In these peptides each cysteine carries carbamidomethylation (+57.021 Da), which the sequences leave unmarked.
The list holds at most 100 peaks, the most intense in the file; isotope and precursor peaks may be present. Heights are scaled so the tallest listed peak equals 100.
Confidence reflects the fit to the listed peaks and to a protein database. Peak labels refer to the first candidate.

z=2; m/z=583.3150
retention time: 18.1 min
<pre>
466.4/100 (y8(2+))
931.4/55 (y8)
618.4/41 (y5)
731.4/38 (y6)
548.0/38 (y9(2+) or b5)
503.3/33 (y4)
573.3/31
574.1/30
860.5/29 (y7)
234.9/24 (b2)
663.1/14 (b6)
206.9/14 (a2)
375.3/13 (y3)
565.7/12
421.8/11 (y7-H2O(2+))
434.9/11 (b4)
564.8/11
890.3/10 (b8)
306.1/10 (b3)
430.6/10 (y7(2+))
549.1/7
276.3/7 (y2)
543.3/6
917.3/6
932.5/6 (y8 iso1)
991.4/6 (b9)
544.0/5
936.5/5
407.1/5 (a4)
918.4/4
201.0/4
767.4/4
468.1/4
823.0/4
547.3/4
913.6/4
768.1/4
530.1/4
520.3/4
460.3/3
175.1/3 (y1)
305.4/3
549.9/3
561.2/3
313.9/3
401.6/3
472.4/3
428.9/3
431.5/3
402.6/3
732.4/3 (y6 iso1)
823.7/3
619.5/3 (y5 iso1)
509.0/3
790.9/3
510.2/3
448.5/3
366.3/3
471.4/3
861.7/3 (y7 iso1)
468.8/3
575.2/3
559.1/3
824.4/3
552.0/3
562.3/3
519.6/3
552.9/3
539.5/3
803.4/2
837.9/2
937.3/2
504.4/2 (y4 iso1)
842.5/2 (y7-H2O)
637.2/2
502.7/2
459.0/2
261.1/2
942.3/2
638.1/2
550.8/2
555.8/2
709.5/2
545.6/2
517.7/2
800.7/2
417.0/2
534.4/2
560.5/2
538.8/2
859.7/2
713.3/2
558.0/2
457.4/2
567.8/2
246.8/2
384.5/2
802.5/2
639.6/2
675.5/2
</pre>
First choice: AYAELDKVTR
Reliability: high, 99%
Runners-up: -
Formula: C51H84N14O17
Calculated mass: 1164.6139 Da
Intensity explained: 63%
Cleavages seen: 8 of 9
Taxon: Akkermansia muciniphila
Precursor neutral mass: 1164.615 Da
Order taken from the database: A1-Y2

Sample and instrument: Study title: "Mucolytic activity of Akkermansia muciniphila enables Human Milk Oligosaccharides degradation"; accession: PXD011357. The sample was sourced from Akkermansia muciniphila ATCC BAA-835. The study asks whether Akkermansia muciniphila can grow on human milk and degrade human milk oligosaccharides using its mucin-degrading enzymes. Label-free proteomics compared cells grown in basal medium with purified mucin (15 h) against cells grown with 10% human milk (48 h), with 4 biological replicates each and each gel lane cut into three slices. The sample: strain: Muc T (ATCC BAA-835); material: cells; genotype: wild type; medium: basal medium with 0.5% purified mucin; time: 15 h. Enzyme: trypsin. Fragmentation: CID; instrument: LTQ Orbitrap. Fragment tolerance: 0.5 m/z.